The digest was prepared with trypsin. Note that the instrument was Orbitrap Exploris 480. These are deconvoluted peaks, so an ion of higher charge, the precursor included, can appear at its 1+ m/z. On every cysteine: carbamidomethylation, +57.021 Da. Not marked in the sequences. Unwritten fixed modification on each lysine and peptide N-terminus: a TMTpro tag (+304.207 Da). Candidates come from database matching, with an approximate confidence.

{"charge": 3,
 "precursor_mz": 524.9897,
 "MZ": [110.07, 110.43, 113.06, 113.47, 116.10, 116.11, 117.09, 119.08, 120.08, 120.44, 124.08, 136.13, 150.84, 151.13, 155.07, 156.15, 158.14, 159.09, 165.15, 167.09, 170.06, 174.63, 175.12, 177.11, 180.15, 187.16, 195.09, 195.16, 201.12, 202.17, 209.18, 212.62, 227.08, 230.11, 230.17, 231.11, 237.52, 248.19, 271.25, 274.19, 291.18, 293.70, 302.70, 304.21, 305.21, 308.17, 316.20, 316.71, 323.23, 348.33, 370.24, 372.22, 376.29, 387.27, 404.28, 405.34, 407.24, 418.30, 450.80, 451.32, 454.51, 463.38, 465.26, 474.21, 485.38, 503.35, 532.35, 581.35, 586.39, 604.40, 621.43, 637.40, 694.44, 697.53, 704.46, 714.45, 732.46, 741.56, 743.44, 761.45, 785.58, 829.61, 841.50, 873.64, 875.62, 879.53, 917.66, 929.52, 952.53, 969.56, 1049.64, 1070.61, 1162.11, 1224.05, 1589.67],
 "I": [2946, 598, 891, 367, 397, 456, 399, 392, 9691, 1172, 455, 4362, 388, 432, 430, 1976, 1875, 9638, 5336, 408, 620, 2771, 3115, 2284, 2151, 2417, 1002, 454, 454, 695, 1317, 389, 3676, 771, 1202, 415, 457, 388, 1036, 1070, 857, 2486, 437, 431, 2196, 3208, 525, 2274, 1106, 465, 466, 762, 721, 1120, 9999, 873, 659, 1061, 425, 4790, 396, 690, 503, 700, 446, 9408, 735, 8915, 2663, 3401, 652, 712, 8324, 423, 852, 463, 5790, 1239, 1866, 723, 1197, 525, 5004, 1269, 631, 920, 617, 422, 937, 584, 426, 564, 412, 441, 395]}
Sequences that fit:
1. VVTQFLGHIVR (confidence 99%)
Mods: only the fixed ones | Formula: C67[13C]7H122N18[15N]2O17 | Monoisotopic mass: 1571.9472 Da | Precursor mass error: +0.0 ppm | Explained intensity: 52% | Bond coverage: 10 of 10 | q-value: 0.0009 | Observed mass: 1571.947 Da | Order not shown by the fragments: none
Annotation: 110.07 -> Imm-H, 120.08 -> Imm-F, 167.09 -> int. GH-CO, 175.12 -> y1, 195.09 -> int. GH, 201.12 -> int. VT, 230.11 -> int. TQ, 274.19 -> y2, 291.18 -> y5++, 305.21 -> whole tag, 308.17 -> int. LGH, 370.24 -> y3-NH3, 376.29 -> a1, 387.27 -> y3, 404.28 -> b1, 407.24 -> int. GHIV, 503.35 -> b2, 581.35 -> y5, 586.39 -> b3-H2O, 604.40 -> b3, 694.44 -> y6, 704.46 -> a4, 714.45 -> b4-H2O, 732.46 -> b4, 841.50 -> y7, 879.53 -> b5, 952.53 -> y8-NH3, 969.56 -> y8, 1049.64 -> b7, 1070.61 -> y9